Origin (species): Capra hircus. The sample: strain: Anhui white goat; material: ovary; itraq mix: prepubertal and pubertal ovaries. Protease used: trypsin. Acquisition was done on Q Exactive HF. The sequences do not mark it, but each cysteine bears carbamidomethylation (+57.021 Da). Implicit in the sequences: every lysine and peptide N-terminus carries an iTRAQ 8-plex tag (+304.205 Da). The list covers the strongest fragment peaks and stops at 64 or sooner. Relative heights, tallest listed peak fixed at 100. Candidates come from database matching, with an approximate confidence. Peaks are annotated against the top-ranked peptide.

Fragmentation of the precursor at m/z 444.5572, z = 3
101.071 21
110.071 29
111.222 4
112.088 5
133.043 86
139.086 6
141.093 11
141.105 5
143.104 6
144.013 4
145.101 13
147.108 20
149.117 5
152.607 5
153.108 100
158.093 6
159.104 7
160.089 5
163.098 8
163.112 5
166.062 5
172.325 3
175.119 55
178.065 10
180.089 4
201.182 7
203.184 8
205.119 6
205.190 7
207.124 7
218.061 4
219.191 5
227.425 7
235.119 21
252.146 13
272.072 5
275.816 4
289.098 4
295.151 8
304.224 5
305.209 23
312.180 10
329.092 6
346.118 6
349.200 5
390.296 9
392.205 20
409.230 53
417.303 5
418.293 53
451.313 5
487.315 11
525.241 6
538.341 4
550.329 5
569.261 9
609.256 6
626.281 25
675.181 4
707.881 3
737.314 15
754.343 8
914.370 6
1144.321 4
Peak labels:
| m/z | ion |
|---|---|
| 101.071 | immonium Q |
| 110.071 | immonium H |
| 112.088 | immonium R-NH3 |
| 133.043 | immonium C(cam) |
| 158.093 | y1-NH3 |
| 175.119 | y1 |
| 205.119 | y3^2 |
| 295.151 | y2-NH3 |
| 312.180 | y2 |
| 346.118 | internal CQG |
| 390.296 | a1 |
| 392.205 | y3-NH3 |
| 409.230 | y3 |
| 418.293 | b1 |
| 550.329 | a2 |
| 569.261 | y4 |
| 609.256 | y5-NH3 |
| 626.281 | y5 |
| 737.314 | y6-NH3 |
| 754.343 | y6 |
| 914.370 | y7 |
Hits: {"ICQGCPHR": "99%"}
Modifications: only the fixed ones | Molecular formula: C47[13C]7H90N19[15N]O15S2 | Theoretical neutral mass: 1330.6541 Da | Precursor error: -3.3 ppm | Share of listed intensity explained: 53% | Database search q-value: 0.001 | Neutral mass: 1330.650 Da